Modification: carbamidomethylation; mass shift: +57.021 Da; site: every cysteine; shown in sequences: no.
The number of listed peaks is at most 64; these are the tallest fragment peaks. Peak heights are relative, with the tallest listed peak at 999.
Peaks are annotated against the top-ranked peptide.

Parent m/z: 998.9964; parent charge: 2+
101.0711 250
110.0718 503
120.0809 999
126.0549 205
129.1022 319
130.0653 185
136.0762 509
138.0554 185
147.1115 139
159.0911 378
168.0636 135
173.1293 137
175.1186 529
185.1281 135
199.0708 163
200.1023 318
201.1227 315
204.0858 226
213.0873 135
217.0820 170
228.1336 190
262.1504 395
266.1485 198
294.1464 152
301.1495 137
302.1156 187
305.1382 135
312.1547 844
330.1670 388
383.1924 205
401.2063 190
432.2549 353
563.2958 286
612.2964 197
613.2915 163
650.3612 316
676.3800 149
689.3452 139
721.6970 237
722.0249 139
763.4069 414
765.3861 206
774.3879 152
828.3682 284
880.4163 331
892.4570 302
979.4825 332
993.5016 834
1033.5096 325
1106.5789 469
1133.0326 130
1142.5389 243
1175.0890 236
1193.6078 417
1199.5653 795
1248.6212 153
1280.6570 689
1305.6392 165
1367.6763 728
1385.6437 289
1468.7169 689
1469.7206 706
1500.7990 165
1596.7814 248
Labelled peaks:
101.0711,immonium Q
173.1293,internal SL-CO
175.1186,y1
185.1281,internal LA
199.0708,b2-H2O
200.1023,internal AQ
201.1227,internal SL
217.0820,b2
262.1504,y2
301.1495,internal AQT
312.1547,b3-H2O
330.1670,b3
383.1924,b4-H2O
401.2063,b4
432.2549,y4
563.2958,y5
612.2964,b6-H2O
613.2915,b6-NH3
676.3800,y6
763.4069,y7
892.4570,y8
993.5016,y9
1106.5789,y10
1193.6078,y11
1280.6570,y12
1367.6763,y13
1468.7169,y14
1469.7206,y14 isotope
1596.7814,y15
Candidate: ESLAQTSSSITESLMGISR (prob. 0.99)
Modified residues: none | Precursor mass error: -0.0 ppm | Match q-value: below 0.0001 | Order not shown by the fragments: E1-S2, G16-I17

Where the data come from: Origin (species): Mus musculus. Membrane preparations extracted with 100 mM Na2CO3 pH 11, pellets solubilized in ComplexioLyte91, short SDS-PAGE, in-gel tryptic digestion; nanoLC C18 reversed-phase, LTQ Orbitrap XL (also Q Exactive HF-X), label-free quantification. Sample conditions: genotype: wild type; material: spleen; extract: integral membrane fraction (carbonate-extracted); time: adult. Digestion protease: trypsin.